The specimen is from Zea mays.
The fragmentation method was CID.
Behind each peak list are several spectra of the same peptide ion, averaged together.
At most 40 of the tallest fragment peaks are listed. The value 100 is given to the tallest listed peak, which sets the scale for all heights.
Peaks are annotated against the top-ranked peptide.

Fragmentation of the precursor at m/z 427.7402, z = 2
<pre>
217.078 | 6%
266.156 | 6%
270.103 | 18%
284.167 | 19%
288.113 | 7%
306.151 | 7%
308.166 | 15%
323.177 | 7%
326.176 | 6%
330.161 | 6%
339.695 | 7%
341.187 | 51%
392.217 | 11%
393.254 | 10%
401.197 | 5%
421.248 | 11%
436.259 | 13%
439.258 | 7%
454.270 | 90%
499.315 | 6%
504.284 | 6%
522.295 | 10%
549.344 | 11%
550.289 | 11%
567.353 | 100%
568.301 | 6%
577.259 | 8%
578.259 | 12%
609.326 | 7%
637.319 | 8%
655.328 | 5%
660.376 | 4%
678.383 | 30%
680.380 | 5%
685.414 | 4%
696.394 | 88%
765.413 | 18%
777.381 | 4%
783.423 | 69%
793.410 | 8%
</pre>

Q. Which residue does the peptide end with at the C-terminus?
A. The residue is lysine (K).

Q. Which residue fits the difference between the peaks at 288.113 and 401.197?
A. The residue mass of leucine or isoleucine (L/I) is 113.084, which matches the gap of 113.084.

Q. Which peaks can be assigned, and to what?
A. 284.167 is y2; 341.187 is y3; 454.270 is y4; 567.353 is y5; 696.394 is y6; 783.423 is y7; 392.217 is y7++; 288.113 is b3; 401.197 is b4; 266.156 is y2-H2O; 323.177 is y3-H2O; 436.259 is y4-H2O; 678.383 is y6-H2O; 339.695 is y6-H2O++; 765.413 is y7-H2O; 270.103 is b3-H2O; 217.078 is int. SE; 308.166 is int. LGH; 330.161 is int. SEI; 421.248 is int. ILGH

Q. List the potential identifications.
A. {"ASEILGHK": 0.99}

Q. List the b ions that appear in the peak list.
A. b3 and b4.